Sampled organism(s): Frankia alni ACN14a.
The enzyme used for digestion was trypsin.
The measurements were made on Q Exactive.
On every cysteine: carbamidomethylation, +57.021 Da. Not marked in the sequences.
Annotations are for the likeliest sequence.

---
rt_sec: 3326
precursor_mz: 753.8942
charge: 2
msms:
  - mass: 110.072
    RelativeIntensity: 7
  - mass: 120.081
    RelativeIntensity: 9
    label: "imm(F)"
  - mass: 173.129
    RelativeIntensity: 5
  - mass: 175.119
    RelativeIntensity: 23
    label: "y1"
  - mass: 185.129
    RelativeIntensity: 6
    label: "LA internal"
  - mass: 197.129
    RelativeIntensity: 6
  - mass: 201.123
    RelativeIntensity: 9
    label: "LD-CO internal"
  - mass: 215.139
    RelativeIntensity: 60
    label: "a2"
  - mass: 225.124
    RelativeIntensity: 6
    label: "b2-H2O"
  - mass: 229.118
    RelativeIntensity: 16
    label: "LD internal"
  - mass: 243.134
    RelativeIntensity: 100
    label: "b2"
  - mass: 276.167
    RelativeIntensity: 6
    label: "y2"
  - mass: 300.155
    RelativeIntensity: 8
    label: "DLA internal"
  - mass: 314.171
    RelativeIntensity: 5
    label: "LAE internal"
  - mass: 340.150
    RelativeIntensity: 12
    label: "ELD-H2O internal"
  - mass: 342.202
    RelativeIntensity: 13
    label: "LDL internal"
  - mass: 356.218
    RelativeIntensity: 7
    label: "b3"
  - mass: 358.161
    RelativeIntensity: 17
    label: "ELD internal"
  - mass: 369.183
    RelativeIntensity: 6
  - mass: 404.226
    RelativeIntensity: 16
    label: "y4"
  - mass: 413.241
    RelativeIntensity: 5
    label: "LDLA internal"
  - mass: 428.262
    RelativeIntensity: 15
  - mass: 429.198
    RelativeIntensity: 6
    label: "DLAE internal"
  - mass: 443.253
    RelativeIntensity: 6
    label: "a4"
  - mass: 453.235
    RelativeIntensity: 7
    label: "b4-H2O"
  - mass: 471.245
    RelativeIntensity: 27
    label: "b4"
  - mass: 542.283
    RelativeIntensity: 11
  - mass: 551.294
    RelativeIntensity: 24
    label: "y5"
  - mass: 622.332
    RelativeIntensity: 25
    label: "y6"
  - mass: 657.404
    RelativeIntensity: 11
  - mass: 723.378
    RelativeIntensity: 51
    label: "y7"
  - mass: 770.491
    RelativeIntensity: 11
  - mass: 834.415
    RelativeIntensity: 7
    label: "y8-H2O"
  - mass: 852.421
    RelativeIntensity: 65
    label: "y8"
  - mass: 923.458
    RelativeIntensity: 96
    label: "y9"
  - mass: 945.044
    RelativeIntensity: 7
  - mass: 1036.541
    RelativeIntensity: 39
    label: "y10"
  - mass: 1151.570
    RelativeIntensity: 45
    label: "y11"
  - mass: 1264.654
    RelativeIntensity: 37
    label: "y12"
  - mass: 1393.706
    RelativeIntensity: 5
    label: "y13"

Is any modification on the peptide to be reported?
No, there is none to report.

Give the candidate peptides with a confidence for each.
IELDLAETAFGATR, 0.99

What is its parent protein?
Chaperone protein DnaJ (dnaJ, Q0RP77), residues 121 to 134.

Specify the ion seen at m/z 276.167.
m/z 276.167 is identified as y2, representing the last 2 residues (TR), charge 1+.

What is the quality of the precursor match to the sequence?
The calculated m/z equals 753.8936; accordingly, the error equals +0.8 ppm.